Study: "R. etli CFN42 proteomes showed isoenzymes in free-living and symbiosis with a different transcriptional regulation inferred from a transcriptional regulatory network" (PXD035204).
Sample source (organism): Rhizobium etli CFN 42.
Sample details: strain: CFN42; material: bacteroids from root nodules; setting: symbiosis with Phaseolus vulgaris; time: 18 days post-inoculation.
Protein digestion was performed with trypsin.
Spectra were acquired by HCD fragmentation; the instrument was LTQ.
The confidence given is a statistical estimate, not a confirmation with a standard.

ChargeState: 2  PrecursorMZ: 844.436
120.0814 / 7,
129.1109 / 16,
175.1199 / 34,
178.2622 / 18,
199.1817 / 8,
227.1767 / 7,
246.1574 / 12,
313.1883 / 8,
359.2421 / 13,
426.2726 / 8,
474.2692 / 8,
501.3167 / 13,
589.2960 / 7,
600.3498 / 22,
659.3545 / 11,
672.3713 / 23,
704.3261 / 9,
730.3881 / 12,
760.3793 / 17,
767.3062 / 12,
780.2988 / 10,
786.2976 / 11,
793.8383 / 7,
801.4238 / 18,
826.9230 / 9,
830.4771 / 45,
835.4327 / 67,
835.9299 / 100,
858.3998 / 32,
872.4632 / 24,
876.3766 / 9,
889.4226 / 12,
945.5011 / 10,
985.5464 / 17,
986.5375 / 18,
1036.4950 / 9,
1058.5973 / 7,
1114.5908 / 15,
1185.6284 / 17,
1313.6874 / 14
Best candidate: QTDRELDLSEALAAR
How sure: near certain, 98%
Mods: none | Formula: C69H118N22O27 | Calculated mass: 1686.8537 Da | Intensity explained: 48% | Backbone bonds with an ion: 7 of 14 | Measured neutral mass: 1686.857 Da | Stretches of unproven order: Q1-D3, R4-E5, L8-E10, A11-A13
Ion assignments:
| m/z | ion |
|---|---|
| 175.1199 | y1 |
| 246.1574 | y2 |
| 501.3167 | y5 |
| 830.4771 | y8 |
| 945.5011 | y9 |
| 1058.5973 | y10 |
| 672.3713 | y12++ |
| 858.3998 | b7 |
| 835.4327 | precursor-H2O++ |
| 835.9299 | precursor-NH3++ |